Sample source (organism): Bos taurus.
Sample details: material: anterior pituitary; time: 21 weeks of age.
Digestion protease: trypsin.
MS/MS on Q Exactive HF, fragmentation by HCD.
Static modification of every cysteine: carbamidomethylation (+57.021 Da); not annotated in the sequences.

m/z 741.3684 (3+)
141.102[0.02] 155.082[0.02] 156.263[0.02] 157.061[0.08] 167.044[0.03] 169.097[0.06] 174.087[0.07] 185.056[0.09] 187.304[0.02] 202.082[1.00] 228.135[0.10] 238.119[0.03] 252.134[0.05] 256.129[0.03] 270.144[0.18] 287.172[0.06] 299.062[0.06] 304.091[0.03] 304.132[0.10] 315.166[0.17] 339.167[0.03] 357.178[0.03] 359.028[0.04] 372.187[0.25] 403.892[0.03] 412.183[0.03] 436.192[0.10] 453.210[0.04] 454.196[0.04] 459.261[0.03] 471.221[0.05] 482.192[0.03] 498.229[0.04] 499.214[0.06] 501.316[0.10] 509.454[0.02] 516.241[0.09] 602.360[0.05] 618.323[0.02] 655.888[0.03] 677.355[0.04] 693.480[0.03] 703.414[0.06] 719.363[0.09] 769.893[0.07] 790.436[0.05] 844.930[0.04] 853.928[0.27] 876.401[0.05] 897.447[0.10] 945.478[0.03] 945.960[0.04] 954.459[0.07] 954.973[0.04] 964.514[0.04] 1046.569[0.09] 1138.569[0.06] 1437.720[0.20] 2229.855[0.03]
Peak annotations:
mz,ion
501.32,y(4)+
602.36,y(5)+
703.41,y(6)+
790.44,y(7)+
964.51,y(9)+
1138.57,y(11)+
1437.72,y(14)+
719.36,y(14)++
769.89,y(15)++
853.93,y(17)++
897.45,y(18)++
954.46,y(19)++
202.08,b(2)+
315.17,b(3)+
516.24,b(5)+
844.93,y(17)-H2O++
945.48,y(19)-H2O++
945.96,y(19)-NH3++
185.06,b(2)-NH3+
412.18,b(4)-NH3+
498.23,b(5)-H2O+
499.21,b(5)-NH3+
174.09,a(2)+
287.17,a(3)+
141.10,int PA-CO
169.10,int PA
228.14,int NI
238.12,int SPA-H2O
252.13,int PAT-H2O
256.13,int SPA
270.14,int PAT
357.18,int SPAT
Top candidate: SNINSPATPTTSSSSSTTPTRK [almost certain, 99%]
Formula: C89H152N28O38
Calculated mass: 2221.0822 Da
Precursor mass error: +0.5 ppm
Intensity explained: 71%
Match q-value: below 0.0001
Organism: Bos taurus
Measured neutral mass: 2221.083 Da